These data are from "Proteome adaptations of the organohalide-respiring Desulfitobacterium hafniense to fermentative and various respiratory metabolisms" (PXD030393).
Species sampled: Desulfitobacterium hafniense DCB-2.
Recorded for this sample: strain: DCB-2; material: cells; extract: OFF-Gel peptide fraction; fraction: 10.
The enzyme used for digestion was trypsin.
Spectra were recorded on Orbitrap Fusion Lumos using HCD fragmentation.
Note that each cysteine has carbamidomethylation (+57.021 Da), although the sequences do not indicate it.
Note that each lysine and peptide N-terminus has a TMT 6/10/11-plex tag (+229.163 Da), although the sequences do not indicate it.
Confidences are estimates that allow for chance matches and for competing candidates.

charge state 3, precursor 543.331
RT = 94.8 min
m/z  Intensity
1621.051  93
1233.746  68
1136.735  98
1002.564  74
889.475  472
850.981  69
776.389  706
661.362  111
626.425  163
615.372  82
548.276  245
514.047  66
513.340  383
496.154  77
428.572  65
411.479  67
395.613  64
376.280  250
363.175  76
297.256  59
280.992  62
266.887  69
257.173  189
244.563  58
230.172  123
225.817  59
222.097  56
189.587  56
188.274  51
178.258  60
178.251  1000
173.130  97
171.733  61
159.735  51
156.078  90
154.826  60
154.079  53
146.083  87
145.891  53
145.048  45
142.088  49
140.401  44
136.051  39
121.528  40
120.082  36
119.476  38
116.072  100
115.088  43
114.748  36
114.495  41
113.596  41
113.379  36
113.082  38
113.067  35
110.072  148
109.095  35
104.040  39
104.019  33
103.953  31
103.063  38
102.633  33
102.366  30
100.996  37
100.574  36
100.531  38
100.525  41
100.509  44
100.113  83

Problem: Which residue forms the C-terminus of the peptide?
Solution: Lysine, i.e. K.

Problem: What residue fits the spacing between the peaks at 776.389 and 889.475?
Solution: The spacing comes out at 113.086. That corresponds to leucine or isoleucine (L/I), residue mass 113.084.

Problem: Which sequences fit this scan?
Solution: CSAIDLIIHK, 0.99

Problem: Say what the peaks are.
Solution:
110.072	imm. H
230.172	whole tag
257.173	y2++
376.280	y1
513.340	y2
548.276	b3
626.425	y3
661.362	b4
776.389	b5
889.475	b6
1002.564	b7

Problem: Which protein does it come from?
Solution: dTDP-glucose 4,6-dehydratase (Dhaf_4468, B8FVR9), residues 226 to 235.

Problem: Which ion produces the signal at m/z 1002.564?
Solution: m/z 1002.564 is identified as b7, representing the first 7 residues (CSAIDLI), charge 1+.

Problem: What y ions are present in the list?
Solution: y1, y2 and y3.